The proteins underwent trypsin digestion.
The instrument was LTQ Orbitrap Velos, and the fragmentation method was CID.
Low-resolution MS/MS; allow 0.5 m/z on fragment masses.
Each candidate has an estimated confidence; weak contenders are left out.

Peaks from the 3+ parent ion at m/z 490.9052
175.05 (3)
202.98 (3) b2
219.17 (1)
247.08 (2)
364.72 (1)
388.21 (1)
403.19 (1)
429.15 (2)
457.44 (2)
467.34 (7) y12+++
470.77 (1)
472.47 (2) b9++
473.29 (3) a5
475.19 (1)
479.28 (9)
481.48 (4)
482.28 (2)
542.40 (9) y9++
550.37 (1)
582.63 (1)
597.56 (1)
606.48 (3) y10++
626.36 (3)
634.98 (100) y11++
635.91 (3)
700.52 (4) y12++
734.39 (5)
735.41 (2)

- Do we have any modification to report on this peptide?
  No, none to report.

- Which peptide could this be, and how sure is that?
  AMGQILEEAHESR [0.99]

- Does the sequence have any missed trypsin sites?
  No site was missed.

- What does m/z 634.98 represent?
  Identity of m/z 634.98: y11++ - the last 11 residues (GQILEEAHESR), charge 2+.

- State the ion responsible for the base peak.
  m/z 634.98 is due to y11++, that is, the last 11 residues (GQILEEAHESR), charge 2+.

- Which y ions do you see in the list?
  y9, y10, y11 and y12.